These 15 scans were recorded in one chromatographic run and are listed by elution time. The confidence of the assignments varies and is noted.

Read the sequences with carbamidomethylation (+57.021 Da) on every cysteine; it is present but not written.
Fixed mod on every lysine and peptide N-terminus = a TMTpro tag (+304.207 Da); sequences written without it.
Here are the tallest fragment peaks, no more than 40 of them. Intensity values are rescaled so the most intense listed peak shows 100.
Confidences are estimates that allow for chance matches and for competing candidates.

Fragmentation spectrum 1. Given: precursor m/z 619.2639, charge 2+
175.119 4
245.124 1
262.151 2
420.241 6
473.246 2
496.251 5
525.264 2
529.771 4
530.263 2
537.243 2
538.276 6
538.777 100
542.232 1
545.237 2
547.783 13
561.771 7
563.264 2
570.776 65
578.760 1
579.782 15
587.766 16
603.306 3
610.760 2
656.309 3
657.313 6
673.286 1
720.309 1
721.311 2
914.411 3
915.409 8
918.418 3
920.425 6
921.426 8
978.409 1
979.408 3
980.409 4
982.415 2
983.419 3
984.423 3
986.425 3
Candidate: DNS(ph)M(ox)QSR (confidence 90%)
Molecular formula: C38[13C]7H78N13[15N]2O21PS | Explained intensity: 8% | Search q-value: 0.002 | Species: Homo sapiens
Peak identities: y1 (175.119), y2 (262.151), y4 (537.243), b1 (420.241), y2-NH3 (245.124), y4-CH4SO (473.246), y6-H3PO4 (720.309), b3-H3PO4 (603.306), a3 (673.286), precursor-NH3²⁺ (610.760)

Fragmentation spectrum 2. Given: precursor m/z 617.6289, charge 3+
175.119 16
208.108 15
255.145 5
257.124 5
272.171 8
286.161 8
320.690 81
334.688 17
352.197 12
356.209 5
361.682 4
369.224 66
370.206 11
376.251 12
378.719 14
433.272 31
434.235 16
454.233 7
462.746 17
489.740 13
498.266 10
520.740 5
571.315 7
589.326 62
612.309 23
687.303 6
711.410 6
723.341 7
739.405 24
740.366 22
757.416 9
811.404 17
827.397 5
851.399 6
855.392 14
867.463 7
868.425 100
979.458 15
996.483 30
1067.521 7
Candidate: AGSS(ph)PAQGAQNEPPR (confidence 70%); or AGS(ph)SPAQGAQNEPPR (confidence 30%)
The site of the modification is ambiguous.
Species: Homo sapiens
Peak identities (top candidate): y1 (175.119), y2 (272.171), y3 (369.224), y4 (498.266), y5 (612.309), y6 (740.366), y7 (811.404), y8 (868.425), y9 (996.483), y10 (1067.521), b1 (376.251), b2 (433.272), b4 (687.303), b6 (855.392), y2-NH3 (255.145), y3-NH3 (352.197), y6-NH3 (723.341), y6-H2O²⁺ (361.682), y8-NH3 (851.399), y9-NH3 (979.458), y9-H2O²⁺ (489.740), b4-H3PO4 (589.326), b6-H3PO4 (757.416), a6 (827.397), internal-AQG (257.124)

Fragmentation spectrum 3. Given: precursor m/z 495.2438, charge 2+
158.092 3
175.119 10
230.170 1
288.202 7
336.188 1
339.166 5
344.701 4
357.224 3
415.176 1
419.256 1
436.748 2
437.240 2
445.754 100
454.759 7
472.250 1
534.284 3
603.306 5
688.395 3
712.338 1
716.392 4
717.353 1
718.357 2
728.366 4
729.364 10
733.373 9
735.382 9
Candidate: no reliable match

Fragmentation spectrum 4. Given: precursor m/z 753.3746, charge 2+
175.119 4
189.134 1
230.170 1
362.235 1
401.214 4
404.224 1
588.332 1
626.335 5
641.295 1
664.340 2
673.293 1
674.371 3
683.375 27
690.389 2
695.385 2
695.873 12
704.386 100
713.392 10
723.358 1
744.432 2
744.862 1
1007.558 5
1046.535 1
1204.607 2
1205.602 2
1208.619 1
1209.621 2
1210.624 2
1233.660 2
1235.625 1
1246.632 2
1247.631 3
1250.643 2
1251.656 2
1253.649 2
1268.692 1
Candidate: no peptide assigned

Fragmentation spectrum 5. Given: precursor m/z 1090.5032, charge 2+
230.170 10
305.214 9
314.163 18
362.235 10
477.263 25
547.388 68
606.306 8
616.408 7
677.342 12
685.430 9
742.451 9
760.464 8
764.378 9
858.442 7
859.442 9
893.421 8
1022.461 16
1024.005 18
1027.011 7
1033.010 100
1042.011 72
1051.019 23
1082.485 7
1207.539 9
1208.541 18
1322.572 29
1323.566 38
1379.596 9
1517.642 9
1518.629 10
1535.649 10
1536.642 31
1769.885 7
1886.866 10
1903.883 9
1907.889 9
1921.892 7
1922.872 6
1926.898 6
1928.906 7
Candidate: GDEASEEGQNGSS(ph)PK (confidence 75%); or GDEASEEGQNGS(ph)SPK (confidence 15%)
The site of the modification is ambiguous.
Species: Homo sapiens
Peak identities (top candidate): b1 (362.235), b2 (477.263), b3 (606.306), b4 (677.342), b5 (764.378), b6 (893.421), b7 (1022.461), b9 (1207.539), tag ion (305.214)

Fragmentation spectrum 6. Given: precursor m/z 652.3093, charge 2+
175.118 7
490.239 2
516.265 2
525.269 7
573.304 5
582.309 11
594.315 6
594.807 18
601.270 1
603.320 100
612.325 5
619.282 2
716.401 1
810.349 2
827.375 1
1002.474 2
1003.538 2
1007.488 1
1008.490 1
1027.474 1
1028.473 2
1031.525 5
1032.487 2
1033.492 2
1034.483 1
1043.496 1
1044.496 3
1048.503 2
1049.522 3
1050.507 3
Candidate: GS(ph)REWER (confidence 65%)
Peak identities: y1 (175.118), y3 (490.239), y4 (619.282), y4-H2O (601.270), b4-H3PO4 (716.401), b6-H3PO4 (1031.525), b6-H3PO4²⁺ (516.265), precursor-H3PO4²⁺ (603.320)

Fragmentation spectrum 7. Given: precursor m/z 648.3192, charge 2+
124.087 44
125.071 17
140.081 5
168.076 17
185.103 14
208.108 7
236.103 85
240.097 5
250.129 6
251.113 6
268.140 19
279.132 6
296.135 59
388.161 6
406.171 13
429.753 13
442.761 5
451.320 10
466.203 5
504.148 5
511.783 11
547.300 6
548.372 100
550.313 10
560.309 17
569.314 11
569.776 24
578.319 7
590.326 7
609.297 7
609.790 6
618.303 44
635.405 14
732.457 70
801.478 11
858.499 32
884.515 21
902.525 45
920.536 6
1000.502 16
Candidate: none found

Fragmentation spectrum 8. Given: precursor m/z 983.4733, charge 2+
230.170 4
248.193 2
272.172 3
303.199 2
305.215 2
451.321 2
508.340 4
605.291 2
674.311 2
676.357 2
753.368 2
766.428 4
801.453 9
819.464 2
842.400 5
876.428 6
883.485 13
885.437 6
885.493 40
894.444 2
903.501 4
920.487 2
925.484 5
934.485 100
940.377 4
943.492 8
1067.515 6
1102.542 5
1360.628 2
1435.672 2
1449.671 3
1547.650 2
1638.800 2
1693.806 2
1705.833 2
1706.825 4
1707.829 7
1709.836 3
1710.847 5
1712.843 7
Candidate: GS(ph)RVDGEDEEGK (confidence 70%)
Peak identities: y1 (451.321), y2 (508.340), y4 (766.428), y7 (1067.515), b5-H3PO4 (801.453), b8-H3PO4 (1102.542), b10-H3PO4 (1360.628), precursor-H3PO4²⁺ (934.485), tag ion (305.215)

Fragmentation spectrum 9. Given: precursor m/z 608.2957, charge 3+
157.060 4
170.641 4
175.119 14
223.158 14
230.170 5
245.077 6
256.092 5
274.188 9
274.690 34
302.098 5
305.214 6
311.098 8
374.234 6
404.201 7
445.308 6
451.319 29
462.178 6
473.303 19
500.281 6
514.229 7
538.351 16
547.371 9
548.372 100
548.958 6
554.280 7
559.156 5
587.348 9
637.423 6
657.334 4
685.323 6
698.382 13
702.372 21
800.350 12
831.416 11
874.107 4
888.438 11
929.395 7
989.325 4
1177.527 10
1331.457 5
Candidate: S(ph)VNDEGSSDPK (confidence 98%)
Molecular formula: C60[13C]14H122N15[15N]4O31P | Explained intensity: 62% | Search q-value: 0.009 | Species: Homo sapiens
Peak identities: y1 (451.319), y2 (548.372), y2²⁺ (274.690), b3 (685.323), b4 (800.350), b5 (929.395), b2-H3PO4 (473.303), b3-H3PO4 (587.348), b4-H3PO4 (702.372), b5-H3PO4 (831.416), b6-H3PO4 (888.438), b9-H3PO4 (1177.527), a3 (657.334), internal-DE (245.077), internal-DEG (302.098), tag ion (305.214)

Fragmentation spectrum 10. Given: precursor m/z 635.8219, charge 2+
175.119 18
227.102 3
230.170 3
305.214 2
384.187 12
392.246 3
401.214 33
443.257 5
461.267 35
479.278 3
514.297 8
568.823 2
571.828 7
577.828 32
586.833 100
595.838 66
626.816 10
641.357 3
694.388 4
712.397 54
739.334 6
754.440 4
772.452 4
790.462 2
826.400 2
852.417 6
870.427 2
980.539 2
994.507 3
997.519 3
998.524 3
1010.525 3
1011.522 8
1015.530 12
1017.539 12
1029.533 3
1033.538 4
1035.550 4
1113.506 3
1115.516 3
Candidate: SS(ph)PTLPER (confidence 99%)
Molecular formula: C45[13C]7H89N12[15N]2O20P | Explained intensity: 61% | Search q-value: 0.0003 | Species: Homo sapiens
Peak identities: y1 (175.119), y3 (401.214), y4 (514.297), y6 (712.397), b1 (392.246), b5 (870.427), y3-NH3 (384.187), y6-H2O (694.388), b2-H3PO4 (461.267), b4-H2O (739.334), b5-H3PO4 (772.452), b5-H2O (852.417), precursor-H3PO4²⁺ (586.833), precursor-H2O²⁺ (626.816), internal-PE (227.102), tag ion (305.214)

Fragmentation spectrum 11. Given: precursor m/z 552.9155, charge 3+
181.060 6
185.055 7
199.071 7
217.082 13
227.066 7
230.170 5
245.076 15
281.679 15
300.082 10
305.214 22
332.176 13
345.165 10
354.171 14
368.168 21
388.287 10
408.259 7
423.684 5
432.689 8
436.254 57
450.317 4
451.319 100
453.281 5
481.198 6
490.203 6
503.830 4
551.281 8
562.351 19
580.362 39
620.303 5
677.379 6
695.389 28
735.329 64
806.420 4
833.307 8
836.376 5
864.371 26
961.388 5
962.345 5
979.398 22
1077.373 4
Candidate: MDS(ph)DEDEK (confidence 99%)
Molecular formula: C52[13C]14H108N11[15N]4O29PS | Explained intensity: 76% | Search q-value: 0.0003 | Species: Homo sapiens
Peak identities: y1 (451.319), y2 (580.362), y3 (695.389), b1 (436.254), b2 (551.281), b4 (833.307), b5 (962.345), b6 (1077.373), y2-H2O (562.351), y2-H2O²⁺ (281.679), y3-H2O (677.379), y4-H2O (806.420), b3-H3PO4 (620.303), b4-H3PO4 (735.329), b5-H3PO4 (864.371), b6-H3PO4 (979.398), a1 (408.259), internal-DE-CO (217.082), internal-DE-H2O (227.066), internal-DE (245.076), tag ion (305.214)

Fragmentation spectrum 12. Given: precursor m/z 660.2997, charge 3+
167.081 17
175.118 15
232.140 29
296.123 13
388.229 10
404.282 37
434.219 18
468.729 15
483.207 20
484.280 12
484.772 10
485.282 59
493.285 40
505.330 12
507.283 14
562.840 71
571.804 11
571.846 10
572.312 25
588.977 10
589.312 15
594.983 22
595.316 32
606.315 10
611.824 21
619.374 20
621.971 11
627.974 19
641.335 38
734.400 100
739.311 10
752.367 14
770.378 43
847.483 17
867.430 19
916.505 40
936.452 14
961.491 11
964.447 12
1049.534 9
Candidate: VTNDIS(ph)PES(ph)SPGVGR (confidence 75%); or VTNDIS(ph)PESS(ph)PGVGR (confidence 25%)
The site of the modification is ambiguous.
Species: Homo sapiens
Peak identities (top candidate): y1 (175.118), y2 (232.140), y4 (388.229), y5 (485.282), y6 (572.312), y7 (739.311), y9²⁺ (483.207), b1 (404.282), b2 (505.330), b3 (619.374), b4 (734.400), b5 (847.483), y7-H3PO4 (641.335), y8-H3PO4 (770.378), y9-H3PO4 (867.430), y9-H3PO4²⁺ (434.219), b6-H3PO4 (916.505)

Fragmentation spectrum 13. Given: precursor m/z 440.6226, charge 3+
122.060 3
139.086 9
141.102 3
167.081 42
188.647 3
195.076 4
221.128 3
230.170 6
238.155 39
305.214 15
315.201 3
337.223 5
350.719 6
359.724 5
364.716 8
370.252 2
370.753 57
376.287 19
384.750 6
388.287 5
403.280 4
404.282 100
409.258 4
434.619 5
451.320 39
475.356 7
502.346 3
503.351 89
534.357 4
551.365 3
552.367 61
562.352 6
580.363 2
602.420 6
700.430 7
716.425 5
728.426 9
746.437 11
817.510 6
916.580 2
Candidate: unknown

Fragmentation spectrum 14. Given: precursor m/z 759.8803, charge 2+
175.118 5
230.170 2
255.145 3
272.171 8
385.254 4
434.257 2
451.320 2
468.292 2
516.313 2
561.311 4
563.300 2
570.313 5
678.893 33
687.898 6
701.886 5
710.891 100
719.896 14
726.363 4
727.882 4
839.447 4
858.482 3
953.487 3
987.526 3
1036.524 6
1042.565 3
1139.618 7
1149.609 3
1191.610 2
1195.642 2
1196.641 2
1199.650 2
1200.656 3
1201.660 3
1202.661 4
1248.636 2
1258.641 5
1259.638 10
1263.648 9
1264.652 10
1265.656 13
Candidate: EEYINT(ph)LPR (confidence 99%)
Molecular formula: C58[13C]7H105N14[15N]2O23P | Explained intensity: 50% | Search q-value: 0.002 | Species: Homo sapiens
Peak identities: y1 (175.118), y2 (272.171), y3 (385.254), b1 (434.257), b2 (563.300), b3 (726.363), b4 (839.447), b5 (953.487), y2-NH3 (255.145), y4-H3PO4 (468.292), y7-H3PO4 (858.482), y8-H3PO4 (987.526), b6-H3PO4 (1036.524), b7-H3PO4 (1149.609), precursor-H3PO4²⁺ (710.891)

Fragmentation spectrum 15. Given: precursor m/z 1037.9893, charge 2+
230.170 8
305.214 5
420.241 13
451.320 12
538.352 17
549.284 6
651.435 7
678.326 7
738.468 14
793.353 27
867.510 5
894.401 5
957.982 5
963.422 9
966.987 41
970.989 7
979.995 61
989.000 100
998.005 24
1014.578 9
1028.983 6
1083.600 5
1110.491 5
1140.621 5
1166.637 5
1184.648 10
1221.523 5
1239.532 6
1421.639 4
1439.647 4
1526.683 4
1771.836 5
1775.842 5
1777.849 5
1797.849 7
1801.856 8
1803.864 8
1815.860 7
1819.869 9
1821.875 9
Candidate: DEEDTS(ph)FESLSK (confidence 99%)
Molecular formula: C73[13C]14H138N15[15N]4O36P | Explained intensity: 55% | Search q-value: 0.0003 | Species: Homo sapiens
Peak identities: y1 (451.320), y2 (538.352), y3 (651.435), y4 (738.468), y5 (867.510), y6 (1014.578), y10 (1526.683), b1 (420.241), b2 (549.284), b3 (678.326), b4 (793.353), b5 (894.401), y7-H3PO4 (1083.600), y8-H3PO4 (1184.648), b6-H3PO4 (963.422), b7-H3PO4 (1110.491), b8-H3PO4 (1239.532), b10-H3PO4 (1439.647), precursor-H3PO4²⁺ (989.000), precursor-H2O²⁺ (1028.983), tag ion (305.214)

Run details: The specimen is from Homo sapiens. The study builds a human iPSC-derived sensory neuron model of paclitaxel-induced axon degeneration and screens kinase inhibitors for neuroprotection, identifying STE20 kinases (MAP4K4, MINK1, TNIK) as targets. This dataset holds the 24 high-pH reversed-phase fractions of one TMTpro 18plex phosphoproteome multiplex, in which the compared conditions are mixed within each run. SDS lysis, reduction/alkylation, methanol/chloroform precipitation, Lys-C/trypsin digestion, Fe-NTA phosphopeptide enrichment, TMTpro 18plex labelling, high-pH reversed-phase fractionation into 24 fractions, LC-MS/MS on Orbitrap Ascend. The sample: run type: fraction series; extract: Fe-NTA phosphopeptide enrichment; fraction: 7. The proteins underwent trypsin digestion. Acquisition: HCD on Orbitrap Ascend.